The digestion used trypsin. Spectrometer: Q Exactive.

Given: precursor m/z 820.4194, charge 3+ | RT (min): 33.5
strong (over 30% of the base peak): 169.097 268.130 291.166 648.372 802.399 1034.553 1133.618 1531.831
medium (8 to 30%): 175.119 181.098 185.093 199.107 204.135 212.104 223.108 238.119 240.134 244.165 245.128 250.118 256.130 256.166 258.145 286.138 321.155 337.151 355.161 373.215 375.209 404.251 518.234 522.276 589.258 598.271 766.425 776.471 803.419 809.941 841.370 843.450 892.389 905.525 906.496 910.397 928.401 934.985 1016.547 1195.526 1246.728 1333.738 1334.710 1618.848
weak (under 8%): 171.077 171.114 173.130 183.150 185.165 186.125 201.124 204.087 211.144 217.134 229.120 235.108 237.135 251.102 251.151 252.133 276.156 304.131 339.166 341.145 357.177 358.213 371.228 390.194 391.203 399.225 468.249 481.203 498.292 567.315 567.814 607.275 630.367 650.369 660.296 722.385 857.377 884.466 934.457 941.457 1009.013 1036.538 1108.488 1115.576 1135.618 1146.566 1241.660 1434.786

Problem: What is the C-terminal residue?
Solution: Lysine (K).

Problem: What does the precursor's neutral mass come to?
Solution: M = (m/z − 1.00728) × 3 = 2458.236 Da.

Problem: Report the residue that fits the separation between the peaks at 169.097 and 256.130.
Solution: A difference of 87.033 is observed; it matches serine (S), residue mass 87.032.

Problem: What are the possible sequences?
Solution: APSTSFSYSPTSIVEEKPFISGK
Certainty: 99%

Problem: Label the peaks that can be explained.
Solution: 169.097 b2+, 171.114 internal PT-CO, 173.130 internal SI-CO, 181.098 internal PT-H2O, 185.093 internal PS, 186.125 y2-H2O+, 199.107 internal PT, 201.124 internal SI, 204.135 y2+, 217.134 internal PF-CO, 223.108 internal SY-CO, 229.120 internal VE, 235.108 internal SF, 238.119 b3-H2O+, 240.134 internal EK-H2O, 245.128 internal PF, 251.102 internal SY, 256.130 b3+, 258.145 internal EK, 268.130 internal PST-H2O, 286.138 internal PST, 291.166 y3+, 339.166 b4-H2O+, 357.177 b4+, 358.213 internal PFI, 399.225 internal PTSI, 404.251 y4+, 498.292 internal PTSIV, 567.315 y10++, 567.814 y10++ isotope, 607.275 internal PSTSFS, 630.367 y6-H2O+, 648.372 y6+, 660.296 b7-H2O+, 766.425 y14++, 776.471 y7+, 809.941 y15++, 841.370 b8+, 910.397 b9-H2O+, 928.401 b9+, 934.985 y17++, 1016.547 y9-H2O+, 1034.553 y9+, 1108.488 b11-H2O+, 1133.618 y10+, 1195.526 b12-H2O+, 1333.738 y12+, 1434.786 y13+, 1531.831 y14+

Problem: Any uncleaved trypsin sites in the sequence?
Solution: None.